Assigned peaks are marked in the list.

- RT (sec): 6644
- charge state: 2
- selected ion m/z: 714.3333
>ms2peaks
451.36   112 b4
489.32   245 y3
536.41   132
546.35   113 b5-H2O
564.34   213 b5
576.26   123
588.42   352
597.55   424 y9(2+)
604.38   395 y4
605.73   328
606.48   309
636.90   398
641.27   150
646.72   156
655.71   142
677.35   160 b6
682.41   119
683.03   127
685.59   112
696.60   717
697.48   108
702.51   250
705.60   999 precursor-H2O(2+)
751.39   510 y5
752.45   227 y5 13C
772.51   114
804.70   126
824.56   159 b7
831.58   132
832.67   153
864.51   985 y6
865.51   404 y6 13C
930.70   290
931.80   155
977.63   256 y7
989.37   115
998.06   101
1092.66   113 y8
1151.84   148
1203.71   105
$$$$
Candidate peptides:
  FSTDILM[Oxidation]DWQR [99%]
PTMs: oxidation on M7; Share of listed intensity explained: 52%; Bonds covered: 7 of 10; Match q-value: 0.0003; Organism: Bacillus subtilis; Measured neutral mass: 1426.652 Da; Order taken from the database: F1-S2, W9-R11

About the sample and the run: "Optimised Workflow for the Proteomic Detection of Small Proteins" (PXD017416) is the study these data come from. The origin of the sample is Bacillus subtilis subsp. subtilis str. 168. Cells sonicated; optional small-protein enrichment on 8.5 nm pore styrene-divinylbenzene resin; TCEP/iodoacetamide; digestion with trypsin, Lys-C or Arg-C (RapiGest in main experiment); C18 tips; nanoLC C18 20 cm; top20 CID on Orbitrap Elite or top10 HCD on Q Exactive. The proteins underwent trypsin digestion. Fragmentation | CID. Fragment masses are of low resolution, good to about 0.5 m/z.